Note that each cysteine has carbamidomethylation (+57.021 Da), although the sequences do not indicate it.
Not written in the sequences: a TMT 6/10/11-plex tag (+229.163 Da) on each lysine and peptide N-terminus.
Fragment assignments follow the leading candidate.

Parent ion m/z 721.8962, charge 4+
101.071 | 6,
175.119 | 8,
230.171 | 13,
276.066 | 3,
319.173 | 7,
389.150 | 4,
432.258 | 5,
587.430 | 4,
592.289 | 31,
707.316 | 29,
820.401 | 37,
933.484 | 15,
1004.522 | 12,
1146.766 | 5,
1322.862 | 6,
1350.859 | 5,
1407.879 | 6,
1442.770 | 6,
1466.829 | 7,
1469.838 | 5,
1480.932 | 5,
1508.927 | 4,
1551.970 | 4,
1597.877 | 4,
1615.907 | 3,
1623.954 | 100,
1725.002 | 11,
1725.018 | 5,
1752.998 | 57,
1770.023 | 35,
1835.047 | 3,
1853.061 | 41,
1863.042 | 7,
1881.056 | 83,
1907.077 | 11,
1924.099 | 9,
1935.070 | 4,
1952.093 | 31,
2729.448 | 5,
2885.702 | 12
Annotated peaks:
- 175.119: y1 +R
- 319.173: y3 +GS
- 432.258: y4 +L
- 592.289: y5 +C
- 707.316: y6 +D
- 820.401: y7 +I
- 933.484: y8 +I
- 1004.522: y9 +A
- 587.430: b1 +K
- 1146.766: b4 +AMK
- 1350.859: b6 +GF
- 1407.879: b7 +G
- 1508.927: b8 +T
- 1623.954: b9 +D
- 1752.998: b10 +E
- 1881.056: b11 +Q
- 1952.093: b12 +A
- 1863.042: b11-18
- 1935.070: b12-17
- 1322.862: a6
- 1480.932: a8
- 1725.002: a10
- 1853.061: a11
- 1924.099: a12
- 276.066: DC internal
- 389.150: IDC internal
- 101.071: Imm-Q
- 230.171: tag ion
Best candidate: KAMKGFGTDEQAIIDCLGSR, probability 99%
Monoisotopic mass: 2883.5555 Da
Precursor error: +0.1 ppm
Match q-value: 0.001
Protein: Annexin A11 (ANXA11, P50995)
Species: Homo sapiens
Neutral mass: 2883.556 Da
Stretches of unproven order: A2-K4, G5-F6, G18-S19

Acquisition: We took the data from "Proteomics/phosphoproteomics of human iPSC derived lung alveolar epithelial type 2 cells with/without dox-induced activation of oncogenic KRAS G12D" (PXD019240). Organism(s): Homo sapiens. Experimental condition: strain: iPSC line with NKX2-1 GFP and SFTPC tdTomato reporters; material: iPSC-derived alveolar epithelial type 2 cells; genotype: doxycycline-inducible KRAS G12D in AAVS1; extract: whole proteome; tmt mix: doxycycline vs vehicle. Proteolytic enzyme: trypsin. Which instrument? Q Exactive HF-X. Multiply charged fragments may be listed at their singly charged m/z, since the data were charge-deconvoluted.